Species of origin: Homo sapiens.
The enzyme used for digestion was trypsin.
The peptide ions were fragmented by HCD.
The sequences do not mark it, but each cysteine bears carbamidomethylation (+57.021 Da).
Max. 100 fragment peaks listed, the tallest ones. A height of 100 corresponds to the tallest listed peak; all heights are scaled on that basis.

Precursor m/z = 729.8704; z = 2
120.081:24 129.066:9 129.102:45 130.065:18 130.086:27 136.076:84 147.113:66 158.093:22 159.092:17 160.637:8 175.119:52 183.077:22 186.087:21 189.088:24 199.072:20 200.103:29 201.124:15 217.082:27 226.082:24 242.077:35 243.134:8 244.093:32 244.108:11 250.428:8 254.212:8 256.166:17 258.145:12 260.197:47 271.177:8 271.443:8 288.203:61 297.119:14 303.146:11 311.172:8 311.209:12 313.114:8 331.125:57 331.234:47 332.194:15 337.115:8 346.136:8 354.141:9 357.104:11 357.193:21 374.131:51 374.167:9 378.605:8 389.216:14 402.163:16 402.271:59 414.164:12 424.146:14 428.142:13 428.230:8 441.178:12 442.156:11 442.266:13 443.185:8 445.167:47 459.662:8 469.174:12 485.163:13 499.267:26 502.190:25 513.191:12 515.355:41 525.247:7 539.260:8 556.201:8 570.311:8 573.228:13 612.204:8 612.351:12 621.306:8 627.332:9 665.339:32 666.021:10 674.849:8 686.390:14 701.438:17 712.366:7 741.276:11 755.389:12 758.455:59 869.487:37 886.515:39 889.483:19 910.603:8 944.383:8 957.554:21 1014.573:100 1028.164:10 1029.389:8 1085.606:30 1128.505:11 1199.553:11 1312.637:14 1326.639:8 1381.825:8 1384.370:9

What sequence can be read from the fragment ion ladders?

Converting the precursor at m/z 729.8704 (2+) to neutral mass gives 1457.726 Da.

y ions, from the C-terminus, starting at water plus a proton (19.018):
y1 147.113: +128.095 = K
y2 260.197: +113.084 = L/I
y3 331.234: +71.037 = A
y4 402.271: +71.037 = A
y5 515.355: +113.084 = L/I
y6 701.438: +186.083 = W
y7 758.455: +57.017 = G
y8 886.515: +128.060 = Q
y9 957.554: +71.039 = A
y10 1014.573: +57.019 = G
y11 1085.606: +71.033 = A
From the last y ion to the whole peptide (MH+): 373.13 = an unread stretch

b series, read from the N-terminus, beginning at a proton (1.007):
b ion 374.131: +373.124 = an unread stretch
b ion 445.167: +71.036 = A
b ion 502.190: +57.023 = G
b ion 573.228: +71.038 = A
b ion 944.383: +371.155 = an unread stretch
b ion 1128.505: +184.122 = possibly A + L/I (order not shown)
b ion 1199.553: +71.048 = A
b ion 1312.637: +113.084 = L/I
Last b -> MH+ - H2O (whole peptide): 128.09 = K

Partial sequence: [373.124 Da]AGAQGWLAALK. I and L are not distinguished.

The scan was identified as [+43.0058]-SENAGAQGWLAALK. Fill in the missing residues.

The gap of 373.124 is [+43.0058]-SEN, calculated 373.123.
The whole peptide comes to 1457.726 Da, against 1457.726 measured.

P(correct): 99%
Peak assignments:
ion	m/z
y1+	147.113
y2+	260.197
y3+	331.234
y4+	402.271
y5+	515.355
y6+	701.438
y7+	758.455
y8+	886.515
y9+	957.554
y10+	1014.573
y11+	1085.606
b3+	374.131
b4+	445.167
b5+	502.190
b6+	573.228
b9+	944.383
b11+	1128.505
b12+	1199.553
b13+	1312.637
y1-H2O+	129.102
y1-NH3+	130.086
y8-NH3+	869.487
b2-H2O+	242.077
b3-NH3+	357.104
b4-NH3+	428.142
b5-NH3+	485.163
b6-NH3+	556.201
b8-NH3+	741.276
a3+	346.136
int(AG)	129.066
int(NA-CO)	158.093
int(NA)	186.087
int(AQ)	200.103
int(EN-H2O)	226.082
int(EN)	244.093
int(GW)	244.108
int(LAA)	256.166
int(GWL)	357.193
int(GWLA)	428.230
imm(W)	159.092